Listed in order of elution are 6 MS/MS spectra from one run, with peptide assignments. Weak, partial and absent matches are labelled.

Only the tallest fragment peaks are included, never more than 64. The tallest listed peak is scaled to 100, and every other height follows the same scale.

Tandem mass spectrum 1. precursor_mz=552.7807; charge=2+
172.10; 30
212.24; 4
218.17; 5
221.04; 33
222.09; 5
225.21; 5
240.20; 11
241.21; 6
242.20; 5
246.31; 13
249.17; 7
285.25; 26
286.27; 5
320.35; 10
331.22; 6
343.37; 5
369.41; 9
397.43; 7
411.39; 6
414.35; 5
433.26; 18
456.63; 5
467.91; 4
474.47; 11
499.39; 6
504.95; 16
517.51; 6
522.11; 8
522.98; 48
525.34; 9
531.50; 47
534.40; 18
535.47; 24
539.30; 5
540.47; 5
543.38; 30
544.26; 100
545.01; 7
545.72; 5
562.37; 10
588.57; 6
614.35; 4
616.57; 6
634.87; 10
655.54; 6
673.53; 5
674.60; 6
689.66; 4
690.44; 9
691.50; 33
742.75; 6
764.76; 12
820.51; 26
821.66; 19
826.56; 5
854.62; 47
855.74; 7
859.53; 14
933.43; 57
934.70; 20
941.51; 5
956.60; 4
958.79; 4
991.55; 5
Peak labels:
218.17  y2+
433.26  y4+
562.37  y5+
691.50  y6+
820.51  y7+
933.43  y8+
172.10  b1+
285.25  b2+
414.35  b3+
543.38  b4+
673.53  y6-H2O+
397.43  b3-NH3+
525.34  b4-H2O+
941.51  b8-NH3+
859.53  a7+
544.26  precursor-H2O++
Top candidate: (+43.01)-QLEEESKAK (strong, 90%)

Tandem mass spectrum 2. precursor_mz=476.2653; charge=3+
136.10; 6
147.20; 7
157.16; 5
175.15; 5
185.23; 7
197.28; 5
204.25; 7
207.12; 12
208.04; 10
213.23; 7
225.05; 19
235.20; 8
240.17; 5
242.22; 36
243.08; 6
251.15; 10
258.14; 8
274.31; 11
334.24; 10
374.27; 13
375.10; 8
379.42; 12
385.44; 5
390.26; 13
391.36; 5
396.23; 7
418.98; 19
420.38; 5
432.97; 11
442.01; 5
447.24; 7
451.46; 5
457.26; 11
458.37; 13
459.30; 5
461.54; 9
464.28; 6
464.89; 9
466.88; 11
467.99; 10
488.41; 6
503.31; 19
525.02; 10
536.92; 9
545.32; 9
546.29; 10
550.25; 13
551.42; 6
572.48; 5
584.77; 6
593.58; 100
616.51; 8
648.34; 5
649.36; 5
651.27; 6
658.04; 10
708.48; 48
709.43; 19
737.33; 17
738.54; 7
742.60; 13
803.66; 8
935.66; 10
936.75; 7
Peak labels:
147.20  y1+
550.25  y4+
432.97  y6++
935.66  y7+
525.02  y8++
593.58  y9++
242.22  b2+
545.32  b5-H2O+
551.42  y4+ isotope
936.75  y7+ isotope
Top candidate: LQHLAEK(+57.02)FQQK (weak, 45%); alternatively LQHLAE(+57.02)KFQQK (very weak, 30%); alternatively another sequence or form (very weak, 25%)
Too few site-determining ions to place the modification firmly.

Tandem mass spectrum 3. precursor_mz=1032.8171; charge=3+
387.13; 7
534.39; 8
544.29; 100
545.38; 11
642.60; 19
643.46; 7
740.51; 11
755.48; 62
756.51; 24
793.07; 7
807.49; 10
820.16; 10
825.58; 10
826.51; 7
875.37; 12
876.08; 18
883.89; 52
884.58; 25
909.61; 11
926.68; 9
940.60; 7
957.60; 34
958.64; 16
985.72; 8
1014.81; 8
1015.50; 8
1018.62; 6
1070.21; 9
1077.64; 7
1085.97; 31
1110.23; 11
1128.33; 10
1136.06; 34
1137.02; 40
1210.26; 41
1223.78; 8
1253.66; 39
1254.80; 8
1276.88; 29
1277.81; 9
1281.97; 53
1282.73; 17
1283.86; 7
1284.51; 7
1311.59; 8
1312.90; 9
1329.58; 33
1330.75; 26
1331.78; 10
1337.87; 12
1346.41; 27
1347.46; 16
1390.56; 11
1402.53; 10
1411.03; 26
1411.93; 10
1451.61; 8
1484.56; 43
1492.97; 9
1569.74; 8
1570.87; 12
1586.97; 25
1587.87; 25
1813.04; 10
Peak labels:
544.29  y5+
957.60  y10+
642.60  y13++
755.48  y15++
820.16  y16++
884.58  y17++
985.72  y19++
1085.97  y21++
1137.02  y22++
1210.26  y23++
1253.66  y24++
1281.97  y25++
1411.03  y27++
1484.56  y28++
534.39  b4+
825.58  b7+
926.68  b8+
1329.58  b12+
1390.56  b26++
940.60  y10-NH3+
1337.87  y26-H2O++
1311.59  b12-H2O+
1569.74  b14-H2O+
1110.23  b20-H2O++
807.49  b7-H2O+ or y23+++
545.38  y5+ isotope
826.51  b7+ isotope
958.64  y10+ isotope
1330.75  b12+ isotope
Top candidate: KFEEGSFTNSSDQ(+0.98)EPEGLRPSGGDVQAAR (weak, 60%); alternatively KFEEGSFTN(+0.98)SSDQEPEGLRPSGGDVQAAR (very weak, 10%); alternatively KFEEGSFTNSSDQEPEGLRPSGGDVQ(+0.98)AAR (very weak, 10%); alternatively another sequence or form (very weak, 20%)
Too few site-determining ions to place the modification firmly.

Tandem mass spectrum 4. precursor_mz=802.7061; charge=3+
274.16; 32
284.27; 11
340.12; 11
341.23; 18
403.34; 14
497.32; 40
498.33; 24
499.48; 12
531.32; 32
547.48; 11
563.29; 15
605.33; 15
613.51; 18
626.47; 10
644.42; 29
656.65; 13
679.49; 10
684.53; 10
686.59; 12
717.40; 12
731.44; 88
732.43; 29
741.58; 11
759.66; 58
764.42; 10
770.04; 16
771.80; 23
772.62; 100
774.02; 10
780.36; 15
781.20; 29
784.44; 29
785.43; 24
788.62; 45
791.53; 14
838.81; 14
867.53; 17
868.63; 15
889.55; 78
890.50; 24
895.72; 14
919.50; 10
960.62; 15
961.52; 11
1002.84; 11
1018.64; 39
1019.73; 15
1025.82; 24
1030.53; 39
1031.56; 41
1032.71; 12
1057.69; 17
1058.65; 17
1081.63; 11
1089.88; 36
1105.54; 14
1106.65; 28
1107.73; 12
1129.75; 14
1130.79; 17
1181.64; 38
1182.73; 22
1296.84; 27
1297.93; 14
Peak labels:
274.16  y2+
403.34  y3+
531.32  y4+
644.42  y5+
889.55  y8+
1018.64  y9+
1181.64  y10+
717.40  y12++
960.62  y16++
1089.88  y18++
613.51  b10++
759.66  b12++
1002.84  b17++
784.44  y7-H2O+
341.23  b3-NH3+
731.44  y6+ or b6+
838.81  y14++ or b14++
890.50  y8+ isotope
1019.73  y9+ isotope
1182.73  y10+ isotope
Top candidate: GK(+43.01)EEMLNQHDYESASLQEVR (weak, 55%); alternatively (+43.01)-GKEEMLNQHDYESASLQEVR (very weak, 35%); alternatively another sequence or form (very weak, 10%)
Too few site-determining ions to place the modification firmly.

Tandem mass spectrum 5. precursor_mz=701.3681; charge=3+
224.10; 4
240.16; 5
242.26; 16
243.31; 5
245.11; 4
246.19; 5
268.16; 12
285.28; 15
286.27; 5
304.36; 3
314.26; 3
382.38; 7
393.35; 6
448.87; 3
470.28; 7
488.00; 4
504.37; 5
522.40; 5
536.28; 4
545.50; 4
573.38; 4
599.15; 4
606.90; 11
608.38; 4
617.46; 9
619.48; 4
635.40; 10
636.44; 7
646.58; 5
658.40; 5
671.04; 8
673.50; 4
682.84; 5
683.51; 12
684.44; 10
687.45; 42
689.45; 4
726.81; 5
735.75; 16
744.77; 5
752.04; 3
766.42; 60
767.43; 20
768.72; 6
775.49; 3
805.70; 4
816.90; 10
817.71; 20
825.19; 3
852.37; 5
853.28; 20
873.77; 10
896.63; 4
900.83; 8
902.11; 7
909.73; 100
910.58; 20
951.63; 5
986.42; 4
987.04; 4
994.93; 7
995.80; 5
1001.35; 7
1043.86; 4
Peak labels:
896.63  y7+
671.04  y11++
735.75  y12++
816.90  y13++
909.73  y15++
285.28  b2+
470.28  b4+
268.16  b2-NH3+
Top candidate: IK(+43.01)NAYEESLDHLETLKR (moderate, 80%); alternatively (+43.01)-IKNAYEESLDHLETLKR (very weak, 10%)
Too few site-determining ions to place the modification firmly.

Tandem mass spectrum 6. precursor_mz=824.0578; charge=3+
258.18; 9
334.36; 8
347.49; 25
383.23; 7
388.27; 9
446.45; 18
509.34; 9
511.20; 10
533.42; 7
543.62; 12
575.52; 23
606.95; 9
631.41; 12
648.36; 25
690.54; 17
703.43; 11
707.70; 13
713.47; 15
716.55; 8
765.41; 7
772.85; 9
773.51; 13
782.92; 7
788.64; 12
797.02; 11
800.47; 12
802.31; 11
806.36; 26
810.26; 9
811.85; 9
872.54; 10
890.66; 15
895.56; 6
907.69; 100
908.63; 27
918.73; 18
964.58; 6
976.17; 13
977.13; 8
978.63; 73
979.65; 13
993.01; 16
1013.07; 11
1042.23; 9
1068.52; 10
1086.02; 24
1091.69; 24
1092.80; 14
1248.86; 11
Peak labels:
347.49  y3+
446.45  y4+
575.52  y5+
907.69  y8+
978.63  y9+
1091.69  y10+
1042.23  y18++
388.27  b3+
648.36  b5+
690.54  b11++
1013.07  b17++
631.41  b5-NH3+
773.51  b13-H2O++ or y14-H2O++
908.63  y8+ isotope
979.65  y9+ isotope
1092.80  y10+ isotope
Top candidate: (+43.01)-EKSEMKMEIDDLASNMEVISK (very weak, 25%); alternatively EK(+43.01)SEMKMEIDDLASNMEVISK (very weak, 10%); alternatively another sequence or form (moderate, 65%)
Too few site-determining ions to place the modification firmly.

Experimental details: Species sampled: Mus musculus. Proteomic study of mouse soleus muscle under altered gravity (spaceflight, hypergravity and hindlimb unloading) to find gravity-responsive proteins linked to muscle and bone loss. Muscles from male C57BL/6J mice were analysed against matched controls, and soluble and insoluble protein fractions appear to have been measured separately. Digestion of the proteins employed trypsin. These are CID spectra acquired on LTQ Orbitrap Elite. Low-resolution MS/MS; allow 0.5 m/z on fragment masses.